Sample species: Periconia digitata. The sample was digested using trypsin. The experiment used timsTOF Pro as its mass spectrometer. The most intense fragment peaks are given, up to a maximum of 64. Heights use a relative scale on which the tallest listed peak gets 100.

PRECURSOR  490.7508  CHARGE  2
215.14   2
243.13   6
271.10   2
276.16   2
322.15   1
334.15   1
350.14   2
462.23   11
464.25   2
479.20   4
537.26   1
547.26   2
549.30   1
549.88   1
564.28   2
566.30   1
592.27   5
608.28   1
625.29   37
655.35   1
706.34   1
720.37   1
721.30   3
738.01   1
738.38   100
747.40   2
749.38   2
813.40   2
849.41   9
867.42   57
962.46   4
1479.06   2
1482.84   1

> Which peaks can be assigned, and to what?
215.14 a2
243.13 b2
276.16 y2
462.23 y3
608.28 y4-NH3
625.29 y4
720.37 y5-H2O
738.38 y5
849.41 y6-H2O
867.42 y6

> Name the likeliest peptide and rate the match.
1. LELYWEK - high, 99%

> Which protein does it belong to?
RNB domain-containing protein (PDIGIT_LOCUS819, A0A9W4U3Q2), residues 1192 to 1198.